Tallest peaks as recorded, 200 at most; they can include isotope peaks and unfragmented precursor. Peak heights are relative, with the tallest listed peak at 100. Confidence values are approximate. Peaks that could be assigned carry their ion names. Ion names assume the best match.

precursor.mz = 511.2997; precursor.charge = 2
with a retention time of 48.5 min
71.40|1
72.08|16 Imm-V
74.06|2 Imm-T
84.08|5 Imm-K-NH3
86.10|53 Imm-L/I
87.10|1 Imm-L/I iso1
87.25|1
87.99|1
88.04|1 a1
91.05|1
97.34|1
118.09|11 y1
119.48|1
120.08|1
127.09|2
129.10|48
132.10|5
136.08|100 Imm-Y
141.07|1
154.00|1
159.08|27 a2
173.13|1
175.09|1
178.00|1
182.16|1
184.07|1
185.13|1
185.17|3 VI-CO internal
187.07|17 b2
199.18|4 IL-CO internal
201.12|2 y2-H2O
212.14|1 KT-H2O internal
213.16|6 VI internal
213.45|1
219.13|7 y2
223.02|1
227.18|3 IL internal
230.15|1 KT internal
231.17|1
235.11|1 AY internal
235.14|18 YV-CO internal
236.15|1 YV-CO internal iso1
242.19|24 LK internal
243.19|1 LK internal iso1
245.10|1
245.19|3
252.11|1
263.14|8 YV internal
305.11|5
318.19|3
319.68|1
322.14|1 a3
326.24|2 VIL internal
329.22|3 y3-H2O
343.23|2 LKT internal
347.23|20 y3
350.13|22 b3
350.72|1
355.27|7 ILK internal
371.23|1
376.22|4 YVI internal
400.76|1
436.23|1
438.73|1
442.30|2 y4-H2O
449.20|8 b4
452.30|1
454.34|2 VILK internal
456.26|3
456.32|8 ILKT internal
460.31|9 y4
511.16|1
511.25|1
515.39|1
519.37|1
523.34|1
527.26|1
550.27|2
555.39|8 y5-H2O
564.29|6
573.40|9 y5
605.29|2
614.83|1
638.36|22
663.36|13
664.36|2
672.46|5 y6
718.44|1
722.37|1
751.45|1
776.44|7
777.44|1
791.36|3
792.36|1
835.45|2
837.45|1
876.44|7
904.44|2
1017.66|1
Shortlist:
1) DAYVILKTV	0.99
PTMs: none
Chemical formula: C48H80N10O14
Calculated mass: 1020.5855 Da
Mass error: -0.7 ppm
Bond coverage: 7 of 8
Neutral mass: 1020.585 Da
Residues whose order the peaks leave open: D1-A2

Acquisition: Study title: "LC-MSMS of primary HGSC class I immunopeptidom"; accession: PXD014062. The material is from Homo sapiens. Sample details: material: ovarian tumor tissue; clinical group: high-grade serous ovarian carcinoma; extract: MHC class I immunoprecipitated peptides (W6/32). The peptides went into the measurement without being digested by a protease. Acquired on Q Exactive HF.